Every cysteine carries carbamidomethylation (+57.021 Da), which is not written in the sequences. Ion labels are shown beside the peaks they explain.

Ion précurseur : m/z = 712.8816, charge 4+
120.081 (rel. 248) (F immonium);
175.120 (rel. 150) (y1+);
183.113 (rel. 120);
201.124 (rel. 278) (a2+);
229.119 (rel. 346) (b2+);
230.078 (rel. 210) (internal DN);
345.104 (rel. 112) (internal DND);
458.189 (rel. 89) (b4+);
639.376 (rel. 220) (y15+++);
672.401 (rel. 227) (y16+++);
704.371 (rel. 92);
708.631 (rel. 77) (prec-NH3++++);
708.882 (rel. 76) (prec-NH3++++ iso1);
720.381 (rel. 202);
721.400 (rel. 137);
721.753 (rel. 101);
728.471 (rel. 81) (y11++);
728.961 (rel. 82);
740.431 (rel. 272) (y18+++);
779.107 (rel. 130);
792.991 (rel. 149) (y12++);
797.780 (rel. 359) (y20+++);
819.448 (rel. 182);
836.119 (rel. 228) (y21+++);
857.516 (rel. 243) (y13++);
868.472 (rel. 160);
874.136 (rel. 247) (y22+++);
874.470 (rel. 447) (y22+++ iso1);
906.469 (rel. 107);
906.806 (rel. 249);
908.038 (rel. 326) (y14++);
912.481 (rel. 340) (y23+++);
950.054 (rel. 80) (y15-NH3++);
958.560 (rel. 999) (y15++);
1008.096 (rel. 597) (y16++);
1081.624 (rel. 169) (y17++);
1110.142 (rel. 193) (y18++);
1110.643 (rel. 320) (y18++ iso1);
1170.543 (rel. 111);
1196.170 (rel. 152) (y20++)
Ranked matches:
1) IDNDGDGFVTTEELKTWIKRVQKR | 0.99
Modified residues: none
Formula: C125H202N36O40
Monoisotopic mass: 2847.4879 Da
Share of listed intensity explained: 81%
Backbone bonds with an ion: 13 of 23
Residues whose order the peaks leave open: G5-D6, L14-K23

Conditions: The sample under study is from Homo sapiens. The digest was prepared with trypsin. Fragmentation used: HCD.